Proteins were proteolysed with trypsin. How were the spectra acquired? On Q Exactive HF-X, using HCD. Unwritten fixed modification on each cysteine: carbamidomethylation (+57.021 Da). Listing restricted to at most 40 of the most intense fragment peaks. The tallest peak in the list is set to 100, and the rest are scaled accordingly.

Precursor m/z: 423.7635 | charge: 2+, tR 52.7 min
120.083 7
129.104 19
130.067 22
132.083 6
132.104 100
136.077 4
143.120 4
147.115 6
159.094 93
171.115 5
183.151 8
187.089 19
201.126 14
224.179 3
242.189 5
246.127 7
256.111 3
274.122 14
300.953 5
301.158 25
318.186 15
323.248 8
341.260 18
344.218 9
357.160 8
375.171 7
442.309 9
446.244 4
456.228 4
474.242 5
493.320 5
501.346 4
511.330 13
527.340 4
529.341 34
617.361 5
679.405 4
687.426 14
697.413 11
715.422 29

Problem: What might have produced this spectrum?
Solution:
  KLVTSWL, 99%

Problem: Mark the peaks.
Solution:
| m/z | ion |
|---|---|
| 132.10 | y1 |
| 159.09 | immonium W |
| 201.13 | VT internal |
| 224.18 | b2-H2O |
| 242.19 | b2 |
| 246.13 | SW-CO internal |
| 256.11 | SW-H2O internal |
| 274.12 | SW internal |
| 318.19 | y2 |
| 323.25 | b3-H2O |
| 341.26 | b3 |
| 357.16 | TSW-H2O internal |
| 375.17 | TSW internal |
| 442.31 | b4 |
| 474.24 | VTSW internal |
| 501.35 | a5 |
| 511.33 | b5-H2O |
| 529.34 | b5 |
| 687.43 | a6 |
| 697.41 | b6-H2O |
| 715.42 | b6 |

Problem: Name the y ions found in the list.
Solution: y1 and y2.

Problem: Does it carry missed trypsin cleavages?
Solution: 1, after K1.

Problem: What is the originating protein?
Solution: 1-deoxy-D-xylulose 5-phosphate reductoisomerase (dxr, A0AAW9K0T2, Carnobacterium maltaromaticum), residues 374 to 380 (other genes whose proteins hold it: 1).

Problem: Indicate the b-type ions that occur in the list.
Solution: b2, b3, b4, b5 and b6.